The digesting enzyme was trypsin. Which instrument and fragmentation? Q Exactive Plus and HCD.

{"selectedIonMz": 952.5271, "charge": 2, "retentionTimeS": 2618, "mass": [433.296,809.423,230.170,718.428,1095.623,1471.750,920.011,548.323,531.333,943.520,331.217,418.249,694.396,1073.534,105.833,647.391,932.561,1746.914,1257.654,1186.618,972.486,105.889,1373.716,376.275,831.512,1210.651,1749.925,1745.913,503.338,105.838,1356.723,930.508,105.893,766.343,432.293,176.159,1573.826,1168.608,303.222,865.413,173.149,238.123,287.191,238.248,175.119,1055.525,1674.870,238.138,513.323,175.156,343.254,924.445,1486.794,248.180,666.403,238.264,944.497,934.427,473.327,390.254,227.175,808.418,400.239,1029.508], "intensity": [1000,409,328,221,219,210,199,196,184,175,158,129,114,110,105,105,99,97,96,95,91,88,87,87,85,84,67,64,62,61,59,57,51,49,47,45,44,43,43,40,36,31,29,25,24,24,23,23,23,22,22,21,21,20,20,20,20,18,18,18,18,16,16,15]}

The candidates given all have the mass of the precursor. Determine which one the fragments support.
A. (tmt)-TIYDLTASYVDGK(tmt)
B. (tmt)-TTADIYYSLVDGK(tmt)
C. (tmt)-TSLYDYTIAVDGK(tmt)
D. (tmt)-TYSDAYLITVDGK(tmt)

Answer: C
Count the b and y ions that match: 9 for A, 9 for B, 23 for C and 9 for D.

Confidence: near certain
Ion assignments: 230.170: cleaved tag; 303.222: a1; 331.217: b1; 376.275: y1; 390.254: a2; 400.239: b2-H2O; 418.249: b2; 433.296: y2; 503.338: a3; 513.323: b3-H2O; 531.333: b3; 548.323: y3; 647.391: y4; 666.403: a4; 694.396: b4; 718.428: y5; 809.423: b5; 831.512: y6; 932.561: y7; 943.520: p-H2O^2; 944.497: a6; 972.486: b6; 1055.525: b7-H2O; 1073.534: b7; 1095.623: y8; 1168.608: b8-H2O; 1186.618: b8; 1210.651: y9; 1257.654: b9; 1356.723: b10; 1373.716: y10; 1471.750: b11; 1486.794: y11; 1573.826: y12